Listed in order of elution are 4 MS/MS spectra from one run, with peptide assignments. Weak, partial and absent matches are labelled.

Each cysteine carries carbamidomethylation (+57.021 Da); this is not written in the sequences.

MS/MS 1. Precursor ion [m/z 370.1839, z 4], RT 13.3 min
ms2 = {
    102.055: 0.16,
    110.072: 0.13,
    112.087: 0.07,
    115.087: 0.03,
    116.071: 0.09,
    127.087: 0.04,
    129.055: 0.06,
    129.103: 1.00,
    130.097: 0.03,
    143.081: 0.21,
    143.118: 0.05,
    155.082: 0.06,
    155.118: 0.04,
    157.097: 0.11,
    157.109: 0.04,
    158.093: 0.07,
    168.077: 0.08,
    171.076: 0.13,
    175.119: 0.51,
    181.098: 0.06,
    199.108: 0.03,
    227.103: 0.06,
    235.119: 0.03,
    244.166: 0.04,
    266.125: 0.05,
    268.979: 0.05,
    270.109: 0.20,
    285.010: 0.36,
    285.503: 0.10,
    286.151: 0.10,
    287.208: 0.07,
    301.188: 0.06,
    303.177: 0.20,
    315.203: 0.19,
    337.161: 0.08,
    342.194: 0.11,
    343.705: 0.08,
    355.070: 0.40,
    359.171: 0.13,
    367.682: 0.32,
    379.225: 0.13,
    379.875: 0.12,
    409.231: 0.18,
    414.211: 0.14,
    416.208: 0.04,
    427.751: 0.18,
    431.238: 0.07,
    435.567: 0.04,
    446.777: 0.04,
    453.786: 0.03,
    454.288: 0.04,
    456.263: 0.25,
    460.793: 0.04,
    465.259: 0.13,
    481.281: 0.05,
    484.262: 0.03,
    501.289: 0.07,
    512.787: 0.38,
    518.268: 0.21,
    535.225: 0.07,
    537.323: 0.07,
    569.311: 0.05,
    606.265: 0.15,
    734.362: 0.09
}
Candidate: KAAGHPGDPESQQR
Conf.: 99%
Also possible: none found
Theoretical neutral mass: 1476.7070 Da
Order not shown by the fragments: K1-H5, P6-D8
Explained peaks:
y1: 175.119
b8^2: 367.682
y4: 518.268
y2: 303.177
PGD internal: 270.109
imm E: 102.055
y3-17: 414.211
b5: 465.259
imm H: 110.072
b8-17^2: 359.171
y2-17: 286.151
b8: 734.362
AAGH internal: 337.161
imm R-17: 112.087
y1-17: 158.093
y3: 431.238
AGH internal: 266.125
b9^2: 416.208
b3-18^2: 127.087
y1-18: 157.109

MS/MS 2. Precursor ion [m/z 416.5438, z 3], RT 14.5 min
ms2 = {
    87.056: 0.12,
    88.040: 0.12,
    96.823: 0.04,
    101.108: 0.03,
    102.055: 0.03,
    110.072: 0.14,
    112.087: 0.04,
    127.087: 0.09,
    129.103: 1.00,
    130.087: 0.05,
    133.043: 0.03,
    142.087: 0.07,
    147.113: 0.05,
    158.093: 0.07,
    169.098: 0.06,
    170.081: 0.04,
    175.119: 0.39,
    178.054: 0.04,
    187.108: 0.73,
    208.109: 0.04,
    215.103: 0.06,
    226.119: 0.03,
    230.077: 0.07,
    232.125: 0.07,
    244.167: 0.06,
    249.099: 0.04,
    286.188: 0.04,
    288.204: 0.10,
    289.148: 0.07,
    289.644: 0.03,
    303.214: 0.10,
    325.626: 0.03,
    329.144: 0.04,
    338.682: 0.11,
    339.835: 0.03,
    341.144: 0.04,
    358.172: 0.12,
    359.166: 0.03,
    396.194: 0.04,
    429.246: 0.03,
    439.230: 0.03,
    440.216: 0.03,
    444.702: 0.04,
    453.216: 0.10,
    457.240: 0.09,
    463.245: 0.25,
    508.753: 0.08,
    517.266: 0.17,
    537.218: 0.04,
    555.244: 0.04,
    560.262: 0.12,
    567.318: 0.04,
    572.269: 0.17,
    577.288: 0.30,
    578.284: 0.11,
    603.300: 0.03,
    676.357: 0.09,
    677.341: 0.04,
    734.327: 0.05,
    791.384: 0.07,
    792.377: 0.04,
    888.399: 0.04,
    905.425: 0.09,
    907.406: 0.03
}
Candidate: DVKNDVNCKR
Conf.: 99%
Also possible: none found
Theoretical neutral mass: 1246.6088 Da
Order not shown by the fragments: D1-V2
Explained peaks:
a2: 187.108
y1: 175.119
y4: 577.288
y3: 463.245
b5: 572.269
y8^2: 517.266
y4-17: 560.262
KND internal: 358.172
a1: 88.040
imm N: 87.056
y5^2: 338.682
y2: 303.214
y7^2: 453.216
y7: 905.425
y5: 676.357
b4: 457.240
y8-17^2: 508.753
y3^2: 232.125
ND internal: 230.077
y1-17: 158.093
y6: 791.384
y4^2: 289.148
b2: 215.103
imm R-17: 112.087
y7-17: 888.399
y2-17: 286.188
y6^2: 396.194
y7-17^2: 444.702
b5-17: 555.244
NDV internal: 329.144
imm C(cam): 133.043
a4: 429.246
imm K: 101.108
b4-17: 440.216
b4-18: 439.230

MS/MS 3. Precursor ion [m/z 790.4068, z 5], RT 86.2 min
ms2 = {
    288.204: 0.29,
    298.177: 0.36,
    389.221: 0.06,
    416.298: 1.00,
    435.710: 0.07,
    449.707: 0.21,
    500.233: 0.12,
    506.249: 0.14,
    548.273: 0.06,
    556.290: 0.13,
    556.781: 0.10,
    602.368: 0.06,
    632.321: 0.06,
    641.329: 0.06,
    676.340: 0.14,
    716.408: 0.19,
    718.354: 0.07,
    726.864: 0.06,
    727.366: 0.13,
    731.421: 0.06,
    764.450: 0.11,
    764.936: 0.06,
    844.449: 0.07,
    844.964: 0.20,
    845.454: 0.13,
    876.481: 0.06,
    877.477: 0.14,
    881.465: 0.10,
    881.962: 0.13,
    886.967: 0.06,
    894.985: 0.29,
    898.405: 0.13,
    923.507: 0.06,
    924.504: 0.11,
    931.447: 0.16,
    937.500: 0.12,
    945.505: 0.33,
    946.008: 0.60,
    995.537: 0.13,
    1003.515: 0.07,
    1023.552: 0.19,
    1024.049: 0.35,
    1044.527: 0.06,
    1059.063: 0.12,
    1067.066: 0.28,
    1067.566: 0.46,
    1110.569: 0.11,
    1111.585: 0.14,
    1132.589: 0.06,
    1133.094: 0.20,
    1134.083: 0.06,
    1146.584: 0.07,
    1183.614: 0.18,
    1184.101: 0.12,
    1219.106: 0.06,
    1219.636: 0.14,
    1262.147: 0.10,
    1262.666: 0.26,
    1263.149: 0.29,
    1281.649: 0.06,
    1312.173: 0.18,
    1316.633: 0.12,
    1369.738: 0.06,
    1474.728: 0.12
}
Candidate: LTTPTYGDLNHLVSATMSGVTTCLRFPGQLNADLRK
Conf.: 90%
Also possible: none found
Theoretical neutral mass: 3947.0033 Da
Order not shown by the fragments: L1-V13, S14-T16, G19-V20, L24-L30, A32-D33, L34-K36
Explained peaks:
y3: 416.298
y16^2+i: 946.008
y19^2+i: 1067.566
b3-18: 298.177
y18^2+i: 1024.049
y16^2: 945.505
y15^2: 894.985
y19^2: 1067.066
y18^2: 1023.552
y6: 716.408
y13^2: 764.450
y23^2: 1262.147
y14^2: 844.449
y5: 602.368
y20^2: 1132.589

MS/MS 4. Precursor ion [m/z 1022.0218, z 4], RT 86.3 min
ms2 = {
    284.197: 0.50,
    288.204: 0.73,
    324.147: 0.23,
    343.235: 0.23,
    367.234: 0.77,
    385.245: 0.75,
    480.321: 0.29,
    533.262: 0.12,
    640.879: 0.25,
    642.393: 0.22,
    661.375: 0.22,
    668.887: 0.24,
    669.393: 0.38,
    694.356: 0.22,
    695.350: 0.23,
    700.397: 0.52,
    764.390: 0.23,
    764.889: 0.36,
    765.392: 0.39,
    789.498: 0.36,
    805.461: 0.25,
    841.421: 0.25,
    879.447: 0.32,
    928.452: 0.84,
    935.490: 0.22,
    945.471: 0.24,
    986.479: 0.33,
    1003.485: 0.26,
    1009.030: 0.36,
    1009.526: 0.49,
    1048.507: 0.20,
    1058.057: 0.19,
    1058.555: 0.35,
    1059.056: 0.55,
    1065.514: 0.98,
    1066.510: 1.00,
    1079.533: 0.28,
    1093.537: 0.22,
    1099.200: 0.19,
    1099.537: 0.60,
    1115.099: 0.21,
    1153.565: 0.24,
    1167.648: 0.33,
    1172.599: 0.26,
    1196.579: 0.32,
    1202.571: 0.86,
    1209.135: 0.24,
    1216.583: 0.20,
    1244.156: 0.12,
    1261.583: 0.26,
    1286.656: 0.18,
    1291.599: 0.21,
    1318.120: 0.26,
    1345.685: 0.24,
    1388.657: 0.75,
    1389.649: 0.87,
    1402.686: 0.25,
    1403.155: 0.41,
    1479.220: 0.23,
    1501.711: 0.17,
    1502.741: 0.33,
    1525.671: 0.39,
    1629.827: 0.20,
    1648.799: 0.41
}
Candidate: GILTLKYPIEHGIITNWDDM(ox)EKIWHHSFYNELR
Conf.: 75%
Also possible: GILTLKYPIEHGIITNW(ox)DDMEKIWHHSFYNELR (5%)
These differ only in where the modification sits.
Explained peaks for the leading candidate:
y8+i: 1066.510
y8: 1065.514
y10+i: 1389.649
y9: 1202.571
y7: 928.452
b4-18: 367.234
b4: 385.245
y10: 1388.657
y2: 288.204
y26^3: 1099.537
b3: 284.197
y26^2: 1648.799
b7: 789.498
y23^3: 986.479
y28^3: 1196.579
b5-18: 480.321
y6: 841.421
WH internal: 324.147
y23^2: 1479.220
TLK internal: 343.235
y5: 694.356
y12: 1629.827
y11: 1501.711
y8^2: 533.262

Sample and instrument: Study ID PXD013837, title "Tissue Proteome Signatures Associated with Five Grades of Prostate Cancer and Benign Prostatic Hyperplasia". Organism of origin: Homo sapiens. The sample: material: prostate tissue; clinical group: benign prostatic hyperplasia. The digest was prepared with trypsin. Mass spectrometer: Q Exactive. Fragmentation method: HCD.